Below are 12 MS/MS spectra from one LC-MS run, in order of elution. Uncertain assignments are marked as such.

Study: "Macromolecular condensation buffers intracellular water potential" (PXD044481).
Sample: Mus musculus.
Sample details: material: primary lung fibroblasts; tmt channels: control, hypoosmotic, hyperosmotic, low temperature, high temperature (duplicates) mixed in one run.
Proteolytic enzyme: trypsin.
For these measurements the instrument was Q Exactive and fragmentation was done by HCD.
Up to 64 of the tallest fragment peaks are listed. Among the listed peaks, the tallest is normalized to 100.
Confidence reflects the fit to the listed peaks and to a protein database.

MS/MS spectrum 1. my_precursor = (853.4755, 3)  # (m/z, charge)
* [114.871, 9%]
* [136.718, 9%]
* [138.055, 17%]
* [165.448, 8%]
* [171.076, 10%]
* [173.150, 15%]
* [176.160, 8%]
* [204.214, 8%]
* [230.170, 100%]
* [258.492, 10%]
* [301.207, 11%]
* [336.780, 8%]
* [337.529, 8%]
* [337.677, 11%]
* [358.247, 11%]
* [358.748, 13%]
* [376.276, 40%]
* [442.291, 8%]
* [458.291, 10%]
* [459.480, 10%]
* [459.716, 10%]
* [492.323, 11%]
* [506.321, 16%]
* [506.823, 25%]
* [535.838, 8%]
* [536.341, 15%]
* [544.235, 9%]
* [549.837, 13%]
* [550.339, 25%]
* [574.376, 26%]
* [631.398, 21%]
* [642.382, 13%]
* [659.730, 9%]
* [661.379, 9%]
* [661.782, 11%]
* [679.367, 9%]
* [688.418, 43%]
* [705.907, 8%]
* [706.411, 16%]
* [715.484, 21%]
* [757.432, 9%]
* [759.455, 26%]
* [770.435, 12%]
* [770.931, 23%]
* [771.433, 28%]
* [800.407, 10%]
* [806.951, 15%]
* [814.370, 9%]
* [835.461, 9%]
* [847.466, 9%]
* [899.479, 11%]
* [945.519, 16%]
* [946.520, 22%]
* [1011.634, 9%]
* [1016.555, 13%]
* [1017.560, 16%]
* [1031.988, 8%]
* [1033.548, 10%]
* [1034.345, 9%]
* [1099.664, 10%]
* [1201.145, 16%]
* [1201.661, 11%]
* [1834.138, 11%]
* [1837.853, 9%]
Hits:
#1 [TMT6plex]-AGK[TMT6plex]PAQSPSQEAGEAGGPTK[TMT6plex] with an M+3 precursor	confident
Share of listed intensity explained: 58%
Peak annotations: 230.17: tag ion, 688.42: y5, 376.28: y1, 771.43: b11++ 2nd isotope, 574.38: y3, 759.46: y6, 506.82: b6++ isotope, 550.34: b7++ isotope, 770.93: b11++ isotope, 946.52: y8 isotope, 715.48: b3, 631.40: y4, 1017.56: y9 isotope, 945.52: y8, 706.41: b10++ isotope, 506.32: b6++, 358.75: b3++ isotope, 549.84: b7++, 1016.56: y9, 770.44: b11++, 301.21: b1, 358.25: b3++, 1011.63: b6, 442.29: b5++, 705.91: b10++

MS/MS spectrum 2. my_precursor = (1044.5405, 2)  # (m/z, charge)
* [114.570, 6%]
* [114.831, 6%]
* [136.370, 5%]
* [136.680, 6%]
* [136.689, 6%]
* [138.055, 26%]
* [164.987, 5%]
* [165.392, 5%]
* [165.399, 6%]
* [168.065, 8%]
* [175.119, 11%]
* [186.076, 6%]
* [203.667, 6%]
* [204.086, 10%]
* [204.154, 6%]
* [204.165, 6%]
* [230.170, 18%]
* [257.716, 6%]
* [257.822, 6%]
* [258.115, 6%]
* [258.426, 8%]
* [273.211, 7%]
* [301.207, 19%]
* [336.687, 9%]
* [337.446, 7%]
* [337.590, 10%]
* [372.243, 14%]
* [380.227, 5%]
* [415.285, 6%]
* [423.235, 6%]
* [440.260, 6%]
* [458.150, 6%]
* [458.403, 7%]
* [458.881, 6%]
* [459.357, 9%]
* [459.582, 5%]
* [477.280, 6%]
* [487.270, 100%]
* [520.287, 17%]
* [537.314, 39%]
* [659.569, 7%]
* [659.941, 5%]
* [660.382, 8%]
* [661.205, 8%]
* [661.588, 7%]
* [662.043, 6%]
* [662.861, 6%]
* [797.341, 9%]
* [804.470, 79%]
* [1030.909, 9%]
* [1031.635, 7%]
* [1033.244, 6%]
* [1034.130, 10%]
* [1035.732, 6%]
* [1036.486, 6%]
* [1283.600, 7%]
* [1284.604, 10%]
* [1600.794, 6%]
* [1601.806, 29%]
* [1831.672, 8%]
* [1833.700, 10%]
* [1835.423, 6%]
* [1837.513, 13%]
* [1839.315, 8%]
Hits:
#1 [TMT6plex]-AADPGPGSGAASDPAVPPPAR with an M+1 precursor	fairly confident
Share of listed intensity explained: 50%
Peak annotations: 487.27: b3, 804.47: y8, 537.31: y5, 1601.81: y18 isotope, 301.21: b1, 230.17: tag ion, 520.29: y5-NH3, 372.24: b2, 175.12: y1, 1284.60: b13 isotope, 273.21: a1, 1283.60: b13, 423.24: y4-NH3, 1600.79: y18, 440.26: y4

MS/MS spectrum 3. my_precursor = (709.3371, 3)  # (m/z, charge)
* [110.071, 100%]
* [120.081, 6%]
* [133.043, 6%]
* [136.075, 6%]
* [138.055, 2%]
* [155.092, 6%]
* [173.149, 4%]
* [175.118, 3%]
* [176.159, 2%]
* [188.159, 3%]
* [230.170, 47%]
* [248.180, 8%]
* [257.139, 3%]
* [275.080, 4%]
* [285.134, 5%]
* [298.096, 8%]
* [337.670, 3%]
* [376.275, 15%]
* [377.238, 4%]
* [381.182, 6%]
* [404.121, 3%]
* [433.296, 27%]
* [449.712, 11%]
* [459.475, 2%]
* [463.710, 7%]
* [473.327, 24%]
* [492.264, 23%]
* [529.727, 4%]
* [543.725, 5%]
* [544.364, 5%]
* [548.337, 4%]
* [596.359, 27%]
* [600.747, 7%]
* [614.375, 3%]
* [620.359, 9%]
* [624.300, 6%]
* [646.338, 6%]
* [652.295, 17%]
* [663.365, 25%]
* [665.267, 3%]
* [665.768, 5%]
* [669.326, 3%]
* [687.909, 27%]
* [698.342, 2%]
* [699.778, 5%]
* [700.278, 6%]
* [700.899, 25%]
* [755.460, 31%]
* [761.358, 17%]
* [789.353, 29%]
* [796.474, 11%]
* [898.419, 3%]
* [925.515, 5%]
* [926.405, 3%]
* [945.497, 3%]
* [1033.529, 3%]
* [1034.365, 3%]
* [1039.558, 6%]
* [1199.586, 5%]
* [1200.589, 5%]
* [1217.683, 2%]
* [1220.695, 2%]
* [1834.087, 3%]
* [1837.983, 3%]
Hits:
#1 [TMT6plex]-FDC[Carbamidomethyl]HHC[Carbamidomethyl]NESLYGK[TMT6plex] with an M+1 precursor	confident
Share of listed intensity explained: 63%
Peak annotations: 110.07: imm(H), 230.17: tag ion, 789.35: b4, 433.30: y2, 596.36: y3, 492.26: b2, 652.30: b3, 761.36: a4, 376.28: y1, 796.47: y5, 298.10: int. C[Carbamidomethyl]H, 463.71: b5++, 600.75: b7++, 136.08: imm(Y), 624.30: a3, 120.08: imm(F), 133.04: imm(C(cam)), 1039.56: y7, 700.28: b9-H2O++ isotope, 699.78: b9-H2O++, 1200.59: y8 isotope, 1199.59: y8, 543.73: b6++, 665.77: b8++ isotope, 925.52: y6, 275.08: int. C[Carbamidomethyl]N, 377.24: b1, 665.27: b8++, 898.42: a5, 404.12: int. C[Carbamidomethyl]NE, 926.41: b5

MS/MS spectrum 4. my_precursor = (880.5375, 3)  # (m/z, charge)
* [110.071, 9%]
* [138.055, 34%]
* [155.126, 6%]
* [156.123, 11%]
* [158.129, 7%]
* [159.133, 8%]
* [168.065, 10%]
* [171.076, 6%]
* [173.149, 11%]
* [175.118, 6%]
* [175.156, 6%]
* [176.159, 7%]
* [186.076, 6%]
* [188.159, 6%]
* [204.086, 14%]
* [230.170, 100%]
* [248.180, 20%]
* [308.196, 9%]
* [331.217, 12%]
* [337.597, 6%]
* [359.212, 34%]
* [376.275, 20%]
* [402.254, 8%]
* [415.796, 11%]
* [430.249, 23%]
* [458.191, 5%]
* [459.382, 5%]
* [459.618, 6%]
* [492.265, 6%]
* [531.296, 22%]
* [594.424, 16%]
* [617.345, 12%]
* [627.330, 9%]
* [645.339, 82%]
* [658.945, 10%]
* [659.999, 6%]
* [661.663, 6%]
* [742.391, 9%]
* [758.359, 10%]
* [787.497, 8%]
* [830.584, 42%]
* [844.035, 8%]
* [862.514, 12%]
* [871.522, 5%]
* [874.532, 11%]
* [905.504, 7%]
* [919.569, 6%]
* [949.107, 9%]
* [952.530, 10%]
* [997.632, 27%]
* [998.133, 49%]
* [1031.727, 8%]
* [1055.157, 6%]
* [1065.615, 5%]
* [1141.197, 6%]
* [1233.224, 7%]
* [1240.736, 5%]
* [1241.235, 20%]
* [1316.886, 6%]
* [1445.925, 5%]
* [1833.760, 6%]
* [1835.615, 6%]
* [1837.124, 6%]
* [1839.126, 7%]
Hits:
#1 [TMT6plex]-EATNPPIIQEEK[TMT6plex]PK[TMT6plex]K[TMT6plex] with an M+1 precursor	confident
Share of listed intensity explained: 63%
Peak annotations: 230.17: tag ion, 645.34: b4, 998.13: y11++ isotope, 830.58: y3, 359.21: b1, 997.63: y11++, 430.25: b2, 531.30: b3, 376.28: y1, 594.42: y4++, 331.22: a1, 617.35: a4, 415.80: y3++, 874.53: precursor-NH3+++, 658.95: y5++, 952.53: b7, 627.33: b4-H2O, 949.11: y10++, 742.39: b5, 308.20: int. PPI, 402.25: a2, 787.50: y7++, 844.04: y8++, 1316.89: y5, 1445.93: y6, 1065.62: b8

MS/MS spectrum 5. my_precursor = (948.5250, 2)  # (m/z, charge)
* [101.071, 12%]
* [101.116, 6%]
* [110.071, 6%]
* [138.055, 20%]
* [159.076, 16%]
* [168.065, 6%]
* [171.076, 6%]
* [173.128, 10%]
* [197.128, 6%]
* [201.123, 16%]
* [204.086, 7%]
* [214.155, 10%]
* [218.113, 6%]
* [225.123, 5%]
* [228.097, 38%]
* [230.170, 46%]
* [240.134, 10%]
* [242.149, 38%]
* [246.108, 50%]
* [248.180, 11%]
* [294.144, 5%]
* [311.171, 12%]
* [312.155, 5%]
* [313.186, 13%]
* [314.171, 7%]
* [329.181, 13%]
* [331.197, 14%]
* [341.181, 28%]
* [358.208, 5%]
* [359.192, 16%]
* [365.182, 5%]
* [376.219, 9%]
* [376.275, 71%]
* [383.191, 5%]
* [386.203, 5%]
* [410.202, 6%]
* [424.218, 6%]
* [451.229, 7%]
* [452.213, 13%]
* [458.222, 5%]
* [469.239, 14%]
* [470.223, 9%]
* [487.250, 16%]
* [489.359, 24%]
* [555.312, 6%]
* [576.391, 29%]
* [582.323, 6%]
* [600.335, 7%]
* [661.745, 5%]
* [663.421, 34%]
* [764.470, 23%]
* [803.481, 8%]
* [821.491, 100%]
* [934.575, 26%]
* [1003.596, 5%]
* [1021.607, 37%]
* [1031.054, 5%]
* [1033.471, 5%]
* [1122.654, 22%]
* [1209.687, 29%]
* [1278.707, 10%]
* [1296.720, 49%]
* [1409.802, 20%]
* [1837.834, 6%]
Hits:
#1 TGSLQLSSTSIGTSSLK[TMT6plex]	confident
Share of listed intensity explained: 81%
Peak annotations: 821.49: y6, 376.28: y1, 246.11: b3, 1296.72: y11, 230.17: tag ion, 228.10: b3-H2O, 242.15: int. LQ, 1021.61: y8, 663.42: y4, 1209.69: y10, 576.39: y3, 341.18: b4-H2O, 934.58: y7, 489.36: y2, 764.47: y5, 1122.65: y9, 1409.80: y12, 159.08: b2, 201.12: int. SL, 359.19: b4, 487.25: b5, 469.24: b5-H2O, 331.20: a4, 329.18: int. SLQ, 101.07: imm(Q), 311.17: int. SLQ-H2O, 214.16: int. LQ-CO, 1278.71: y11-H2O, 173.13: int. SL-CO, 470.22: b5-NH3, 803.48: y6-H2O, 600.34: b6, 582.32: b6-H2O, 218.11: a3, 386.20: int. GSLQ, 1003.60: y8-H2O

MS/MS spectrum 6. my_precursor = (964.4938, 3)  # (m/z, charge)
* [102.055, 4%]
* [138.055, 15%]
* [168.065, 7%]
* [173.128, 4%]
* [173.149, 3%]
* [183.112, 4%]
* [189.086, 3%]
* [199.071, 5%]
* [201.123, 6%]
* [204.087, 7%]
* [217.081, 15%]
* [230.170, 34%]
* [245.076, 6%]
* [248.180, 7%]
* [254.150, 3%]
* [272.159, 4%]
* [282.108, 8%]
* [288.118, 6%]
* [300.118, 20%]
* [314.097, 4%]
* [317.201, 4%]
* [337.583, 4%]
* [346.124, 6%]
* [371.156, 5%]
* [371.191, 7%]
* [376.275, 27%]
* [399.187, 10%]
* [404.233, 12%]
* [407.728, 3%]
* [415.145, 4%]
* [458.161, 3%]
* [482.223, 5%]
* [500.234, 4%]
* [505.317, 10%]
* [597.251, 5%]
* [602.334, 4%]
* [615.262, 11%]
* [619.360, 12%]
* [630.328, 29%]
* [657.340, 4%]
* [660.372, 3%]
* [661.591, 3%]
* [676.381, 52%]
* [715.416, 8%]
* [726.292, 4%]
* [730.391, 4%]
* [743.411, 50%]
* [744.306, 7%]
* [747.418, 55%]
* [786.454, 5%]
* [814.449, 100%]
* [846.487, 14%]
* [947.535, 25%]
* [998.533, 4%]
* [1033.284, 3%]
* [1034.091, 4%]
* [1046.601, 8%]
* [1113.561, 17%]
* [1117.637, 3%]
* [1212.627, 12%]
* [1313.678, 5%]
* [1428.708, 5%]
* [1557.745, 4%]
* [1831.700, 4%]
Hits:
#1 [TMT6plex]-SSPEIAPSDVTDESEAVTVAGNEK[TMT6plex] with an M+1 precursor	confident
Share of listed intensity explained: 86%
Peak annotations: 814.45: b6, 747.42: y5, 676.38: y4, 743.41: b5, 230.17: tag ion, 630.33: b4, 376.28: y1, 947.54: y7, 300.12: int. PSD, 1113.56: b9, 217.08: int. TD, 846.49: y6, 1212.63: b10, 619.36: y3, 404.23: b2, 615.26: int. PSDVTD, 399.19: int. PSDV, 505.32: y2, 1046.60: y8, 282.11: int. PSD-H2O, 715.42: a5, 201.12: int. VT, 288.12: int. SEA, 245.08: int. DE, 346.12: int. TDE, 1313.68: b11, 786.45: a6, 199.07: int. TD-H2O, 371.16: int. APSD, 1428.71: b12, 602.33: y3-NH3, 998.53: b8, 1557.75: b13, 317.20: b1, 173.13: int. VT-CO, 102.06: imm(E), 500.23: int. PSDVT, 272.16: int. AVT, 183.11: int. VT-H2O, 730.39: y5-NH3, 254.15: int. AVT-H2O, 1117.64: y9, 189.09: int. TD-CO

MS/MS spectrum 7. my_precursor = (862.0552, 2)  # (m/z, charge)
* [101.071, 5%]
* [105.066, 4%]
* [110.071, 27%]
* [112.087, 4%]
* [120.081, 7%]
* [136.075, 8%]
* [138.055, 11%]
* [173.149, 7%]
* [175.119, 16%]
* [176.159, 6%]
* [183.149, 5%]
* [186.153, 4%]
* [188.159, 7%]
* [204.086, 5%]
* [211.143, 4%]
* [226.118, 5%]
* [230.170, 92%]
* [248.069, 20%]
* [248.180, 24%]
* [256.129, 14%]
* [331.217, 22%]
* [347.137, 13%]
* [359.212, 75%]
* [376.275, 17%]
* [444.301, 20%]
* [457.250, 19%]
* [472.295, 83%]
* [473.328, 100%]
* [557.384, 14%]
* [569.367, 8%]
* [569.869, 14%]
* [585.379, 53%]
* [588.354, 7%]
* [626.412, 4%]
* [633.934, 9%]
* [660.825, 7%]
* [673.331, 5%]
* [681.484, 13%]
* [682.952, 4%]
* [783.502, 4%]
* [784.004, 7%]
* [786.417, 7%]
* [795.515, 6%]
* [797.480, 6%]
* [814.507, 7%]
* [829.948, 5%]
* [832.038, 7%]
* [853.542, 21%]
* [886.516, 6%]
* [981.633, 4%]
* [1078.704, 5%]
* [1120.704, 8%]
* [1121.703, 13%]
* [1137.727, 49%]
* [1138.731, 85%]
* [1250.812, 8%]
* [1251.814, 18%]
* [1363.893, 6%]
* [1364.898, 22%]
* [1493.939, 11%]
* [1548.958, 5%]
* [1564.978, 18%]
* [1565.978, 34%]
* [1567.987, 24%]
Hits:
#1 [TMT6plex]-ELLPLIK[TMT6plex]PQGR with an M+1 precursor	confident
Share of listed intensity explained: 58%
Peak annotations: 230.17: tag ion, 1138.73: y8 isotope, 472.30: b2, 359.21: b1, 585.38: b3, 1137.73: y8, 1364.90: y10 isotope, 331.22: a1, 444.30: a2, 457.25: y4, 1251.81: y9 isotope, 175.12: y1, 569.87: y8++ isotope, 557.38: a3, 1121.70: y8-NH3 isotope, 681.48: int. PLIK[TMT6plex], 1120.70: y8-NH3, 569.37: y8++, 1250.81: y9, 814.51: y5, 795.52: b5, 797.48: y5-NH3, 1363.89: y10, 101.07: imm(Q), 112.09: imm(R-NH3)

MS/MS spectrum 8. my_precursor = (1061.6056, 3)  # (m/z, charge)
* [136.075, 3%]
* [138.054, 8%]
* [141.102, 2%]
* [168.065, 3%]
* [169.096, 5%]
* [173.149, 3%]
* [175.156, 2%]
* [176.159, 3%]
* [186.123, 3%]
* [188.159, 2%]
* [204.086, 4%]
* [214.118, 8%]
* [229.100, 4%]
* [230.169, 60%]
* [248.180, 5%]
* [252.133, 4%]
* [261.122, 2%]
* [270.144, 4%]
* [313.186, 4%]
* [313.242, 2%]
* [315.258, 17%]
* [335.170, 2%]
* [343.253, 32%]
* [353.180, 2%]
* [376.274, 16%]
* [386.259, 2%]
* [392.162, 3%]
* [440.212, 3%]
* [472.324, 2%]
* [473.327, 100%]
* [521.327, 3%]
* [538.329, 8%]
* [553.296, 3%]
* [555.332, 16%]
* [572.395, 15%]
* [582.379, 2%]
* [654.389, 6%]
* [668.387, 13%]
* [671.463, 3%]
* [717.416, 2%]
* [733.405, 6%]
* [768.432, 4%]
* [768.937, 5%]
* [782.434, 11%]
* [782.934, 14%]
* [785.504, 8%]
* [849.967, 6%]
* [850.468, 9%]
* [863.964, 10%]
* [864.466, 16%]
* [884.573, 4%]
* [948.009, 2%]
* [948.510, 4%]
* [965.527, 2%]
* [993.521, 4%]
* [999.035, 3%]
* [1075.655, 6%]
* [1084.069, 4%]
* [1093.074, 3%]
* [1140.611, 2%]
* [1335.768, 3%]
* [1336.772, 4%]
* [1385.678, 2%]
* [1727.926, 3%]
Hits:
#1 [TMT6plex]-LPDYK[TMT6plex]PYPMYPATTSLVNVVPK[TMT6plex] with an M+2 precursor	confident
Share of listed intensity explained: 82%
Peak annotations: 473.33: y2, 230.17: tag ion, 343.25: b1, 315.26: a1, 864.47: b10++ isotope, 555.33: b3, 376.27: y1, 572.40: y3, 782.93: b9++ isotope, 668.39: b7++, 782.43: b9++, 863.96: b10++, 538.33: b5++, 214.12: int. VN, 785.50: y5, 1075.66: b5, 733.41: int. PDYK[TMT6plex], 169.10: int. PA, 1084.07: b15-NH3++, 948.51: b12++ isotope, 313.19: int. VNV, 229.10: int. PM, 270.14: int. PAT, 884.57: y6, 252.13: int. PAT-H2O, 1336.77: b7 isotope, 993.52: int. PDYK[TMT6plex]PY, 671.46: y4, 186.12: int. VN-CO, 521.33: int. YK[TMT6plex], 136.08: imm(Y), 1335.77: b7, 392.16: int. YPM, 1140.61: b16-NH3++, 261.12: int. PY, 141.10: int. PA-CO, 948.01: b12++

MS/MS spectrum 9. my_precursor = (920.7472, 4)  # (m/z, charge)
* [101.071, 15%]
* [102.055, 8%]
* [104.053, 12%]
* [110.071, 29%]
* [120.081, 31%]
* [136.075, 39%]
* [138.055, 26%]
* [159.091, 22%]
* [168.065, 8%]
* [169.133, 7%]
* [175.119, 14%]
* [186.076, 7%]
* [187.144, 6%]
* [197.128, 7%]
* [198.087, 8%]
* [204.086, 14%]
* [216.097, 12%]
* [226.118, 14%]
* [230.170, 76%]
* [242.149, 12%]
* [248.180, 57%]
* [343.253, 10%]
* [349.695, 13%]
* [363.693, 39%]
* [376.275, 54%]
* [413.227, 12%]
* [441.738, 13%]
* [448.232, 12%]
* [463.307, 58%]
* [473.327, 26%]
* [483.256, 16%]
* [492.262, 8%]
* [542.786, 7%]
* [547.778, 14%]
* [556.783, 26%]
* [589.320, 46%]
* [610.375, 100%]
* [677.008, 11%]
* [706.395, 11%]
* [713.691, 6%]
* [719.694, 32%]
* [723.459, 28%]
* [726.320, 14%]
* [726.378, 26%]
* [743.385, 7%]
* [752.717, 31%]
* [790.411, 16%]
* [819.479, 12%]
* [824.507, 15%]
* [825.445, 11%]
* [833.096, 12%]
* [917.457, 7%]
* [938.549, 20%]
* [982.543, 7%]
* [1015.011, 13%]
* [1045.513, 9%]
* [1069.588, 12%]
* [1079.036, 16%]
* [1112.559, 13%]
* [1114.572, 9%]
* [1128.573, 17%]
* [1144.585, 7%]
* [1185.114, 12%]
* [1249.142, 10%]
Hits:
#1 [TMT6plex]-LMDHVGTEPSMK[TMT6plex]EDQVIQLMNTIFSK[TMT6plex] with an M+1 precursor	confident
Share of listed intensity explained: 71%
Peak annotations: 610.38: y3, 230.17: tag ion, 463.31: y2, 376.28: y1, 589.32: b3, 363.69: b4++, 719.69: b15+++, 752.72: b16+++, 120.08: imm(F), 110.07: imm(H), 723.46: y4, 556.78: b8++, 726.38: b4, 938.55: y6, 1128.57: b16++, 483.26: b7-H2O++, 790.41: b17+++, 1079.04: b15++, 101.07: imm(Q), 824.51: y5, 547.78: b8-H2O++, 1015.01: b14++, 441.74: b6++, 1112.56: b8, 242.15: int. IQ, 833.10: b18+++, 104.05: imm(M), 1185.11: b17++, 216.10: int. NT, 413.23: b5++, 1069.59: y7, 677.01: b14+++, 825.45: b5, 1249.14: b18++, 343.25: b1, 198.09: int. NT-H2O, 492.26: b7++, 102.06: imm(E), 917.46: int. PSMK[TMT6plex]ED

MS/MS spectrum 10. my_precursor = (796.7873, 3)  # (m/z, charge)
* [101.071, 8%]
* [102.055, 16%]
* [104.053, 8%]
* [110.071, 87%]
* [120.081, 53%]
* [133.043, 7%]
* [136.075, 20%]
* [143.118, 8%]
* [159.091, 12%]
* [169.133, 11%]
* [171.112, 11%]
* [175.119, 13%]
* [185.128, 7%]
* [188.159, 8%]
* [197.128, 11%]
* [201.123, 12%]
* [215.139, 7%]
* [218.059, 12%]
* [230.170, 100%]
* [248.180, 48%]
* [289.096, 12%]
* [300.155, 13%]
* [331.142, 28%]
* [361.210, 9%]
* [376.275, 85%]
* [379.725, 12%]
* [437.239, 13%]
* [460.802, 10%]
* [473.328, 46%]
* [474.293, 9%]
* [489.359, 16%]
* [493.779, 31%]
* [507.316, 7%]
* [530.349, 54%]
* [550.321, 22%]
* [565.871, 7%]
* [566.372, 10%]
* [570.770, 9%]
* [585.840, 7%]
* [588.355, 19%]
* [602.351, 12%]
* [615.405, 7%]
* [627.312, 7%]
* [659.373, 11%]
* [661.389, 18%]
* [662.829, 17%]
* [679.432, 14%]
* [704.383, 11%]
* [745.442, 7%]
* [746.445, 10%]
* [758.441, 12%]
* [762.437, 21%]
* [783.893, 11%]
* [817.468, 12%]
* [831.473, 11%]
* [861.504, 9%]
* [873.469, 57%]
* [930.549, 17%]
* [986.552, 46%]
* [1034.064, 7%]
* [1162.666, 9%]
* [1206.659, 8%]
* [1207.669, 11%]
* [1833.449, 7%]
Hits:
#1 [TMT6plex]-MLTELLFELHVAATPDK[TMT6plex] with an M+2 precursor	confident
Share of listed intensity explained: 38%
Peak annotations: 230.17: tag ion, 110.07: imm(H), 376.28: y1, 120.08: imm(F), 588.36: y3, 930.55: b6, 102.06: imm(E), 817.47: b5, 704.38: b4, 831.47: y6, 1207.67: b8 isotope, 1162.67: y9-H2O, 361.21: b1, 474.29: b2, 104.05: imm(M), 1206.66: b8

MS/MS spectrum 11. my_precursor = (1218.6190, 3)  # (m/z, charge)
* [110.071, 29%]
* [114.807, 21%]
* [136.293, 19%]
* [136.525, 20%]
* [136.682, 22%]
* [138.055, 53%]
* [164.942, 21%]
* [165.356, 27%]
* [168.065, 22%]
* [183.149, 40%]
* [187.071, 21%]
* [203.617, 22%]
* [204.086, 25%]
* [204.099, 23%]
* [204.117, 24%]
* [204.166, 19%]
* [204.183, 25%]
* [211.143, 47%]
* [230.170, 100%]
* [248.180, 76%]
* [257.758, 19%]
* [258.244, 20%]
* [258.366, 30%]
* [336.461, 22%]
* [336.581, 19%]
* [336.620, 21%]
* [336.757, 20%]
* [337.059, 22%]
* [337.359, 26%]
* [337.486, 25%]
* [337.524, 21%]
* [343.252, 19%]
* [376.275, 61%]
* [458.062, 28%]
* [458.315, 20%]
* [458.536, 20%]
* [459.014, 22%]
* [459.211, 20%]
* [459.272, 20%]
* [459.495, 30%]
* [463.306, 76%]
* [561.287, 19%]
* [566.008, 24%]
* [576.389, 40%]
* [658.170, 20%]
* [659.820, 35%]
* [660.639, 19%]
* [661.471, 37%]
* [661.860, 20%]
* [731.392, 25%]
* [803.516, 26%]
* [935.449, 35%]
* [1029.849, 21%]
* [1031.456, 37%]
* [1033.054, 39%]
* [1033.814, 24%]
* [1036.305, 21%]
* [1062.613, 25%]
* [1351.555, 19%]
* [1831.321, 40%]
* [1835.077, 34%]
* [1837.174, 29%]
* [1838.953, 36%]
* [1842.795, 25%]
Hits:
#1 [TMT6plex]-AMEGLGM[Oxidation]DEGDGEASILPIMQSIMQNLLSK[TMT6plex] with an M+1 precursor	fairly confident
Share of listed intensity explained: 23%
Peak annotations: 230.17: tag ion, 463.31: y2, 376.28: y1, 576.39: y3, 935.45: b7, 803.52: y5, 731.39: b5, 1062.61: y7, 561.29: b3, 1351.56: b11

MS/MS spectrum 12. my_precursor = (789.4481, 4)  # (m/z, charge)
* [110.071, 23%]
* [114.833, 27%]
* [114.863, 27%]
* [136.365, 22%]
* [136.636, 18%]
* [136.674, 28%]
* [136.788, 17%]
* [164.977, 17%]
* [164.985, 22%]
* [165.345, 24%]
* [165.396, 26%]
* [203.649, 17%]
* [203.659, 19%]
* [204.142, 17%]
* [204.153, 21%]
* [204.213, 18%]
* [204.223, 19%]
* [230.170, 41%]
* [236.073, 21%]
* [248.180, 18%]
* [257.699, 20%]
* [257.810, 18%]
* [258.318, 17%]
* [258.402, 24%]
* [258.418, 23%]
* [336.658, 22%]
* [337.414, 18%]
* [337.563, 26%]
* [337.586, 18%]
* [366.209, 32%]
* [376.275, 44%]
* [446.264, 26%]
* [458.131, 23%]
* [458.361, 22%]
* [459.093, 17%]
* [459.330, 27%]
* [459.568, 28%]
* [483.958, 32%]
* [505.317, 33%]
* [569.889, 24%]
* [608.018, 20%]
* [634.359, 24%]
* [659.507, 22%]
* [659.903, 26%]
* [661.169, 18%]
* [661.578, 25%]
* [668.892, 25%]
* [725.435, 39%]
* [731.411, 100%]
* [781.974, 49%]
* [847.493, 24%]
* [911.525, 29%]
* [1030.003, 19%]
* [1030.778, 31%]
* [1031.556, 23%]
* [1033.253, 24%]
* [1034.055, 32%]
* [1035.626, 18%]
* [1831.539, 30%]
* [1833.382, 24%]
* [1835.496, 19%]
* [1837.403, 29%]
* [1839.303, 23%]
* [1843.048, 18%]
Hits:
#1 [TMT6plex]-IC[Carbamidomethyl]K[TMT6plex]PLHELIM[Oxidation]QLLEETPEEK[TMT6plex] with an M+1 precursor	leaning
Peak annotations: 731.41: y4, 781.97: b9++, 376.28: y1, 230.17: tag ion, 725.44: b8++, 505.32: y2, 366.21: y4++, 483.96: b8+++, 446.26: b7+++, 668.89: b7++, 634.36: y3, 110.07: imm(H)